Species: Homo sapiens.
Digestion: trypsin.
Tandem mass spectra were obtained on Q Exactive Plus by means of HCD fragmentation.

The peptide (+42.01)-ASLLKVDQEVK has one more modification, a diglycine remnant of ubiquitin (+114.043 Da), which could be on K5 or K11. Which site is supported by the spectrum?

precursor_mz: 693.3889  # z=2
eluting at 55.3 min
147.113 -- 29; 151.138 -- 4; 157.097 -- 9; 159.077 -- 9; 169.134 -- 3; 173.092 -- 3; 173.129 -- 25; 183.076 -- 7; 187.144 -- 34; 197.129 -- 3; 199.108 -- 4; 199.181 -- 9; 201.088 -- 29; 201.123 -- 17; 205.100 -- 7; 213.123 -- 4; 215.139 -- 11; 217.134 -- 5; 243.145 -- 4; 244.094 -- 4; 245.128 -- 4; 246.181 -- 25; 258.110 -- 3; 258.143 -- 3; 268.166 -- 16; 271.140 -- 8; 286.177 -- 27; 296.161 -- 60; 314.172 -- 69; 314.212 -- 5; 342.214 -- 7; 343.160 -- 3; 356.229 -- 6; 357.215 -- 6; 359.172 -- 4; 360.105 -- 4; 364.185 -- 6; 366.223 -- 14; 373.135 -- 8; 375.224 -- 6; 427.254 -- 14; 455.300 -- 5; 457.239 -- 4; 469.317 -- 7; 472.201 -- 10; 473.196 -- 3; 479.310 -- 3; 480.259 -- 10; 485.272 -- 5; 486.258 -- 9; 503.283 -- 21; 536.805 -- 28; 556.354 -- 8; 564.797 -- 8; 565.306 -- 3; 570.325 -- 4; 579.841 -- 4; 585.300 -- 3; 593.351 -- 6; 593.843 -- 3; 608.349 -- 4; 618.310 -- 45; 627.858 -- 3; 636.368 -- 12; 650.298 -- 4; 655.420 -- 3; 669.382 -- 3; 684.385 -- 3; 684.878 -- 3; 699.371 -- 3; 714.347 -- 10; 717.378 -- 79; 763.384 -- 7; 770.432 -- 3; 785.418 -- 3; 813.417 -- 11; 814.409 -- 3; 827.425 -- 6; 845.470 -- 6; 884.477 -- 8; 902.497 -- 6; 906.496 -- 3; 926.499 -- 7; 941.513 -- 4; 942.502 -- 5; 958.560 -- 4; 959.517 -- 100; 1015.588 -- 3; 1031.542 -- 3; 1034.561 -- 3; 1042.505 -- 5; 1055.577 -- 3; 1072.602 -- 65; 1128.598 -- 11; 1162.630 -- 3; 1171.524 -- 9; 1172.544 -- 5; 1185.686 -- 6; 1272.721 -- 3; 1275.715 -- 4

y1 at 147.113, y5 at 618.310 and y6 at 717.378: consistent with K5, not with K11. Localized to K5: (+42.01)-ASLLK(+114.04)VDQEVK.

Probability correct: 99%
Assignments:
- 147.113: y1
- 173.092: a2
- 173.129: int(SL-CO)
- 183.076: b2-H2O
- 201.088: b2
- 201.123: int(SL)
- 244.094: int(DQ)
- 246.181: y2
- 258.110: int(QE)
- 286.177: a3
- 296.161: b3-H2O
- 314.172: b3
- 342.214: int(K(+114.04)V)
- 343.160: int(VDQ)
- 356.229: int(LK(+114.04))
- 357.215: y3-H2O
- 373.135: int(DQE)
- 375.224: y3
- 427.254: b4
- 455.300: int(LK(+114.04)V)
- 457.239: int(K(+114.04)VD)
- 469.317: int(LLK(+114.04))
- 472.201: int(VDQE)
- 480.259: y7++
- 485.272: y4-H2O
- 486.258: y4-NH3
- 503.283: y4
- 536.805: y8++
- 570.325: int(LK(+114.04)VD)
- 585.300: int(K(+114.04)VDQ)
- 593.351: y9++
- 618.310: y5
- 627.858: y10-H2O++
- 684.385: precursor-H2O++
- 684.878: precursor-NH3++
- 699.371: y6-H2O
- 717.378: y6
- 941.513: y7-H2O
- 959.517: y7
- 1055.577: y8-NH3
- 1072.602: y8
- 1185.686: y9
- 1272.721: y10